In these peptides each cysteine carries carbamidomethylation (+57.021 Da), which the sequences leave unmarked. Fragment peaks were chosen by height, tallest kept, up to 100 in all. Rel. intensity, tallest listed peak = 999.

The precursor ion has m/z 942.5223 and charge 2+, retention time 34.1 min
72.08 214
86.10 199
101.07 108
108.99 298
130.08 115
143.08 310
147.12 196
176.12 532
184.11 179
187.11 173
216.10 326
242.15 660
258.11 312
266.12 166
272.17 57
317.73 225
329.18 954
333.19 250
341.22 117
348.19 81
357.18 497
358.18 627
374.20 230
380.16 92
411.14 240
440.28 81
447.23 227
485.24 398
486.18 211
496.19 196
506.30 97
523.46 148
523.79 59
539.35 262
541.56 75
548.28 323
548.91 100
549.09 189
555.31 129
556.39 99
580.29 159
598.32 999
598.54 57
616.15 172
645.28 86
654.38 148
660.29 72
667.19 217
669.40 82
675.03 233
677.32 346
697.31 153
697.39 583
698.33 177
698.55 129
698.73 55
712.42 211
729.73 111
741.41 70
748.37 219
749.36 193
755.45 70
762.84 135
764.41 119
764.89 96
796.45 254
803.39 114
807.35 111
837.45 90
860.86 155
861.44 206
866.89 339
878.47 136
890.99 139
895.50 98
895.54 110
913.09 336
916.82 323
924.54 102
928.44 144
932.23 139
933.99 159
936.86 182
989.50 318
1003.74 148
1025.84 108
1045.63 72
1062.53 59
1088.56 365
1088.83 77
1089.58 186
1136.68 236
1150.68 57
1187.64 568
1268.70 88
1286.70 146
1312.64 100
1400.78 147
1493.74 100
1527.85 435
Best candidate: [+43.0058]-VDVQLVVVQLAETNWK [0.90]
Molecular formula: C85H138N22O26 | Intensity explained: 48% | Neutral mass: 1883.030 Da
Ion assignments: 72.08 imm. V | 86.10 imm. L/I | 143.08 b(1) | 147.12 y(1) | 216.10 int. TN | 242.15 int. QL | 258.11 b(2) | 329.18 a(3) | 333.19 y(2) | 341.22 int. VQL | 357.18 b(3) | 440.28 int. VQLV | 447.23 y(3) | 485.24 b(4) | 548.28 y(4) | 598.32 b(5) | 660.29 y(5)-17 | 677.32 y(5) | 697.39 b(6) | 748.37 y(6) | 796.45 b(7) | 861.44 y(7) | 895.54 b(8) | 933.99 precursor-17^2 | 989.50 y(8) | 1088.56 y(9) | 1136.68 b(10) | 1187.64 y(10) | 1268.70 y(11)-18 | 1286.70 y(11) | 1527.85 y(13)

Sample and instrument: Protease: trypsin. MS/MS fragmentation: CID.